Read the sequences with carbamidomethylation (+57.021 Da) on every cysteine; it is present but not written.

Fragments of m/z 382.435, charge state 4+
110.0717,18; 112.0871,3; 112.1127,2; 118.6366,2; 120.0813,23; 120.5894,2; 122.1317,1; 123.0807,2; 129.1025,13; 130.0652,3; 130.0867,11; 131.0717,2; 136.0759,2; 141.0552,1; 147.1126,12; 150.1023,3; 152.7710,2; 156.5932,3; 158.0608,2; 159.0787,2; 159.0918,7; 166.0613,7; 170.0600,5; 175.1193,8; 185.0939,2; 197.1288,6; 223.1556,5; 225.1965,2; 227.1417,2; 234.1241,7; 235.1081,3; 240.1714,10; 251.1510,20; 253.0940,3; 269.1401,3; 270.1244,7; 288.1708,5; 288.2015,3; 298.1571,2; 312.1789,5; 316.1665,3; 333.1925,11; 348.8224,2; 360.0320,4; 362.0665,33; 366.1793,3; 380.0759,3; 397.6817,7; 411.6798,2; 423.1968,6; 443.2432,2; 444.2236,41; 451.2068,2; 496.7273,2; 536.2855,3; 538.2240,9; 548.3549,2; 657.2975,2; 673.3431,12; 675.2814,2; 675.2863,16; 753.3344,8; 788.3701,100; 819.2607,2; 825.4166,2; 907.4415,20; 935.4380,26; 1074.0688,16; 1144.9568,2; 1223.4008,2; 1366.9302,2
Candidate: LHGDLHDFMQWK 99%
Formula: C70H99N19O18S
Backbone bonds with an ion: 8 of 11
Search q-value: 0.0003
Observed mass: 1525.711 Da
Residues the ladder does not order: L1-H2, G3-D4, M9-Q10
Marked peaks: 110.07 Imm-H; 120.08 Imm-F; 129.10 y1-H2O; 130.09 y1-NH3; 147.11 y1; 159.09 Imm-W; 223.16 a2; 251.15 b2; 253.09 int HD; 316.17 y2-NH3; 333.19 y2; 366.18 int DLH; 423.20 b4; 443.24 y3-H2O; 444.22 y3-NH3; 536.29 b5; 673.34 b6; 788.37 b7; 907.44 a8; 935.44 b8

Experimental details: Origin (species): Enterobacter cloacae. Recorded for this sample: strain: ATCC 23355; material: cell lysate; extract: streptavidin enrichment of click-labelled proteins. Digestion of the proteins employed trypsin. Tandem mass spectra were obtained on Q Exactive Plus. The software merged each recognised isotope cluster into one peak at charge 1.